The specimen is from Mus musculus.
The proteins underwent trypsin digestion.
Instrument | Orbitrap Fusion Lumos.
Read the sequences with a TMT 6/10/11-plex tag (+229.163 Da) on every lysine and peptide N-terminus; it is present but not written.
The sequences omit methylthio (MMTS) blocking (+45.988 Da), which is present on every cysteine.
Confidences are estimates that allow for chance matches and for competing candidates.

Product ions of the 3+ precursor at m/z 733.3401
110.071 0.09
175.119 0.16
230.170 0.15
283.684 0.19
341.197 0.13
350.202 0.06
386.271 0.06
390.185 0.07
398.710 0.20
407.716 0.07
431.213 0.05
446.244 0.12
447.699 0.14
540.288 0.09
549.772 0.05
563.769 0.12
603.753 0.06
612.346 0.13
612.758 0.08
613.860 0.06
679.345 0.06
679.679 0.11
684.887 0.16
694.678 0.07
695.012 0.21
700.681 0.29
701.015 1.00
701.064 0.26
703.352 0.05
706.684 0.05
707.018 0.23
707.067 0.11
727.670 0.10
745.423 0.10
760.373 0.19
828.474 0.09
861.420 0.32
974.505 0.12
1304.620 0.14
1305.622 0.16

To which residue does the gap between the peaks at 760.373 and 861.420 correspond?
A residue mass of 101.048, that of threonine (T), matches the observed gap of 101.047.

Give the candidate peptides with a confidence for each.
RPT(ph)DDGGSEITGYHVER
Assignment confidence: very strong, 99%

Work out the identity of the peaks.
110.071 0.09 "imm. H"
175.119 0.16 "y1"
230.170 0.15 "whole tag"
283.684 0.19 "b3-H3PO4²⁺"
341.197 0.13 "b4-H3PO4²⁺"
350.202 0.06 "?"
386.271 0.06 "b1"
390.185 0.07 "b4²⁺"
398.710 0.20 "b5-H3PO4²⁺"
407.716 0.07 "?"
431.213 0.05 "y7²⁺"
446.244 0.12 "?"
447.699 0.14 "b5²⁺"
540.288 0.09 "y4"
549.772 0.05 "?"
563.769 0.12 "b9-H3PO4²⁺"
603.753 0.06 "b9-H2O²⁺"
612.346 0.13 "?"
612.758 0.08 "b9²⁺"
613.860 0.06 "?"
679.345 0.06 "?"
679.679 0.11 "?"
684.887 0.16 "?"
694.678 0.07 "?"
695.012 0.21 "?"
700.681 0.29 "precursor-H3PO4³⁺"
701.015 1.00 "?"
701.064 0.26 "?"
703.352 0.05 "y5"
706.684 0.05 "?"
707.018 0.23 "?"
707.067 0.11 "?"
727.670 0.10 "precursor-NH3³⁺"
745.423 0.10 "?"
760.373 0.19 "y6"
828.474 0.09 "?"
861.420 0.32 "y7"
974.505 0.12 "y8"
1304.620 0.14 "y12"
1305.622 0.16 "y12 iso1"

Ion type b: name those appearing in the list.
b1, b4, b5 and b9.

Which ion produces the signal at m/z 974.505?
Peak m/z 974.505 -> y8: the last 8 residues (ITGYHVER), charge 1+.

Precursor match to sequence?
The mass error is -0.9 ppm, as the calculated m/z is 733.3407.